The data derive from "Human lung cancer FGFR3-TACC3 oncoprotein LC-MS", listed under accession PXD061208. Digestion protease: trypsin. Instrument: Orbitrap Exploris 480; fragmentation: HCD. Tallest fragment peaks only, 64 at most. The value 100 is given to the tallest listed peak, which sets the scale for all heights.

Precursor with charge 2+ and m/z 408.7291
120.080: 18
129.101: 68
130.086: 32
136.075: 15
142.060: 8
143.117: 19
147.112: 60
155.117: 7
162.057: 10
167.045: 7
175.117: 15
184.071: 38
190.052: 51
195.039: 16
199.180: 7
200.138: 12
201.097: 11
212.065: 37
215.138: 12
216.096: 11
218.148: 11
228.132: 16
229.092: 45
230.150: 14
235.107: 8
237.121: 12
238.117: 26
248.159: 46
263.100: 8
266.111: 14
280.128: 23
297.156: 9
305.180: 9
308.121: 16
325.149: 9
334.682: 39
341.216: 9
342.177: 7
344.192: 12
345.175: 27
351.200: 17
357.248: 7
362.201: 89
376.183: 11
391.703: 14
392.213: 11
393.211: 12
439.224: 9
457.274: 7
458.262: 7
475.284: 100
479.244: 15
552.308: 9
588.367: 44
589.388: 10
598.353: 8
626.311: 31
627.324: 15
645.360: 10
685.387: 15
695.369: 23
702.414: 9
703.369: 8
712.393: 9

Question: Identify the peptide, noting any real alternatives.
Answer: NNLLNTK, probability 98%

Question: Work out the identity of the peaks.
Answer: y4 = 475.284 | y3 = 362.201 | y1-H2O = 129.101 | y1 = 147.112 | y2 = 248.159 | b2 = 229.092 | y5 = 588.367 | b2-NH3 = 212.065 | y1-NH3 = 130.086 | y3-NH3 = 345.175 | internal NL = 228.132 | y6-NH3 = 685.387 | y2-H2O = 230.150 | internal NL-CO = 200.138 | y3-H2O = 344.192 | internal NT = 216.096 | a2 = 201.097 | y6 = 702.414 | internal NLL = 341.216 | b3-NH3 = 325.149 | y4-H2O = 457.274 | b3 = 342.177 | y4-NH3 = 458.262